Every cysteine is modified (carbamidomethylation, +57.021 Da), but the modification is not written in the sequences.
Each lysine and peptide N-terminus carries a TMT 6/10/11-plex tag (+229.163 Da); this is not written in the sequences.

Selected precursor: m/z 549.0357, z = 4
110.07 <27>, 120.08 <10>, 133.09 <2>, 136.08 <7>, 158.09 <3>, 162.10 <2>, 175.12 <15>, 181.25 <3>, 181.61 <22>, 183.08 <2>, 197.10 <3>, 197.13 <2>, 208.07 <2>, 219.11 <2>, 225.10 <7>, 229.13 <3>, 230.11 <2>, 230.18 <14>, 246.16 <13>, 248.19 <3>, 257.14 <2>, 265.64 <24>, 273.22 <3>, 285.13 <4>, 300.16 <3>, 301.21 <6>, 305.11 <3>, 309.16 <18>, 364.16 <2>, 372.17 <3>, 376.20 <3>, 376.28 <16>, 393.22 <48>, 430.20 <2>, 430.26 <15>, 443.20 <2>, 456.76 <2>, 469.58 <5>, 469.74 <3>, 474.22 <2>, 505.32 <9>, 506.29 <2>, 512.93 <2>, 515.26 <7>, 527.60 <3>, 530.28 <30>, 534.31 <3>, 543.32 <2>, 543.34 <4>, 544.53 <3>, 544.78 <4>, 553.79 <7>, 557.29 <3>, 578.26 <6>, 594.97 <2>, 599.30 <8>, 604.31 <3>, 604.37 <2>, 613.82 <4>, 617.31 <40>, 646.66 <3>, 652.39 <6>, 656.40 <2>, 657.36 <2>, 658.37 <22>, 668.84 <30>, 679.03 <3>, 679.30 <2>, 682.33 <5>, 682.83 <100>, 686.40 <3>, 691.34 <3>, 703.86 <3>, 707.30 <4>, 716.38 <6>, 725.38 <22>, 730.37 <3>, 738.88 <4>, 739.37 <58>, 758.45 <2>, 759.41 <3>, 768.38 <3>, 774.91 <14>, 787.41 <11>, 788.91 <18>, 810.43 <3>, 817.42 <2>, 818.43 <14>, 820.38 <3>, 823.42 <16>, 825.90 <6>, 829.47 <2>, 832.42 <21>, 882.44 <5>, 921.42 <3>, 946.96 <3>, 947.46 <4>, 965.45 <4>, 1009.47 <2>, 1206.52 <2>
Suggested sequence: AELDEYREELVSHFAR
Assignment confidence: almost certain, 99%
Not ruled out: none found
Mods: only the fixed ones
Calculated monoisotopic mass: 2192.1065 Da
Explained intensity: 67%
Cleavages seen: 13 of 15
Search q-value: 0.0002
Source protein: Z-ring associated protein G (zapG, P0ADW5)
Residues: 43-58
Species: Escherichia coli
Order not fixed by the main ion series: Y6-R7
Matched peaks:
175.12  y1
246.16  y2
393.22  y3
530.28  y4
265.64  y4^2
617.31  y5
309.16  y5^2
716.38  y6
829.47  y7
703.86  y11^2
469.58  y11^3
768.38  y12^2
825.90  y13^2
882.44  y14^2
946.96  y15^2
658.37  b4
787.41  b5
553.79  b7^2
682.83  b9^2
739.37  b10^2
788.91  b11^2
832.42  b12^2
158.09  y1-NH3
229.13  y2-NH3
376.20  y3-NH3
599.30  y5-H2O
300.16  y5-H2O^2
613.82  y10-NH3^2
730.37  b10-H2O^2
823.42  b12-H2O^2
759.41  a5
544.53  parent-H2O^4
544.78  parent-NH3^4
197.10  int SH-CO
219.11  int FA
225.10  int SH
257.14  int HF-CO
285.13  int HF
372.17  int SHF
443.20  int SHFA
578.26  int EYRE
110.07  imm. H
120.08  imm. F
136.08  imm. Y
947.46  y15^2+i

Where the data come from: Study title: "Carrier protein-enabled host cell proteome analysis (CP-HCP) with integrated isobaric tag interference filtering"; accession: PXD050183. The origin of the sample is Escherichia coli. Conditions of this sample: strain: DH5-alpha; material: cell lysate digest; medium: LB broth. Proteins were cut into peptides with trypsin. Recorded with HCD fragmentation (instrument: Orbitrap Fusion).